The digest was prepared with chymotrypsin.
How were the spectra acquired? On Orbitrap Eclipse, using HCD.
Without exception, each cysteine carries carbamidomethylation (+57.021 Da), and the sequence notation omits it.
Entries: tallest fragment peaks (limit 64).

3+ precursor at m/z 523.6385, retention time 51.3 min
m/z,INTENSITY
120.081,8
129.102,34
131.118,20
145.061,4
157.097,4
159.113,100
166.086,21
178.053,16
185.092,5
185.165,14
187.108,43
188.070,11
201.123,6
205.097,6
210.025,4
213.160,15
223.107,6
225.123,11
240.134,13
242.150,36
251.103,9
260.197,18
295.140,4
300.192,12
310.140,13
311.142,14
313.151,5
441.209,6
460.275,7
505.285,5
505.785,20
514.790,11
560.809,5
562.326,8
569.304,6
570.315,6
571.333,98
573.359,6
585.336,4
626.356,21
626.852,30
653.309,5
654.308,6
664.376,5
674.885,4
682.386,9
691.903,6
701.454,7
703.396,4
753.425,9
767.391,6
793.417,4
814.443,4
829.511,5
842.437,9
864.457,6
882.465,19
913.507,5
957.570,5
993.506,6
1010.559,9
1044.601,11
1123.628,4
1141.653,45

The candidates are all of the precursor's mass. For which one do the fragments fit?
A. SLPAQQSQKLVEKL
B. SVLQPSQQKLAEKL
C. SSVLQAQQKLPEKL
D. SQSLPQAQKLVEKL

Answer: B

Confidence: 0.99
Explained peaks: 159.113 a2, 571.333 y10(2+), 1141.653 y10, 187.108 b2, 242.150 LQ internal, 626.852 y11-NH3(2+), 626.356 y11-H2O(2+), 260.197 y2, 213.160 VL internal, 185.165 VL-CO internal, 300.192 b3, 1044.601 y9, 682.386 PSQQKL internal, 562.326 y10-H2O(2+), 460.275 y4, 701.454 y6, 441.209 QPSQ internal, 569.304 PSQQK internal, 691.903 y12(2+), 573.359 y5, 829.511 y7, 185.092 PS internal, 313.151 QPS internal, 957.570 y8, 157.097 PS-CO internal, 295.140 QPS-H2O internal